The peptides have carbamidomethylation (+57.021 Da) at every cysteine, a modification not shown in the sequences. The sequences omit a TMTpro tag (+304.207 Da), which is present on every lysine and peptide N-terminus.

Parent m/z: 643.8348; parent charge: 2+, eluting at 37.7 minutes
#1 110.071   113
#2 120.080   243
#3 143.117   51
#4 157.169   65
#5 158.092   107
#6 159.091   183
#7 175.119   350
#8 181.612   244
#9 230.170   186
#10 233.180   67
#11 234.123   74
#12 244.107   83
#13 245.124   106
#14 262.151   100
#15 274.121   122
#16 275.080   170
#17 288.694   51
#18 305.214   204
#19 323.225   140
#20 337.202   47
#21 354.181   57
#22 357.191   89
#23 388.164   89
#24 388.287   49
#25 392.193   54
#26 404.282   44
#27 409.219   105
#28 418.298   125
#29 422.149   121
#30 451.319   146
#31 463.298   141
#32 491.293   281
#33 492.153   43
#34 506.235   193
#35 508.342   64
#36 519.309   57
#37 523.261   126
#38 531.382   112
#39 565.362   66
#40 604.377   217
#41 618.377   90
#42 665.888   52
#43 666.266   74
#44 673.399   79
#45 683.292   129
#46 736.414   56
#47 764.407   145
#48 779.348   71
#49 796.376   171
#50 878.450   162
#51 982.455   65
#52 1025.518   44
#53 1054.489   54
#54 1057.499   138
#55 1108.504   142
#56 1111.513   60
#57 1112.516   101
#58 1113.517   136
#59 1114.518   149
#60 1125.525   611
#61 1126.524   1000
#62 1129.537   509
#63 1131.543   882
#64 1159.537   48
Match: WLCNFSR (confident, 99%)
Mods: only the fixed ones
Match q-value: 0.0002
Protein's organism: Homo sapiens
Measured neutral mass: 1285.655 Da
Residues whose order the peaks leave open: none
What each peak is:
120.080: imm. F
158.092: y1-NH3
159.091: imm. W
175.119: y1
245.124: y2-NH3
262.151: y2
305.214: intact tag
388.164: internal-LCN
392.193: y3-NH3
409.219: y3
422.149: internal-CNF
463.298: a1
491.293: b1
506.235: y4-NH3
523.261: y4
604.377: b2
666.266: y5-NH3
683.292: y5
736.414: a3
764.407: b3
779.348: y6-NH3
796.376: y6
878.450: b4
1025.518: b5

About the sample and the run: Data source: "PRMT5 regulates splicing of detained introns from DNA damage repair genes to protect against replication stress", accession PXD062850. The sample originates from Homo sapiens. Sample conditions: material: Merkel cell carcinoma cells. Digestion was done with trypsin. Instrument: Orbitrap Eclipse (fragmentation by HCD).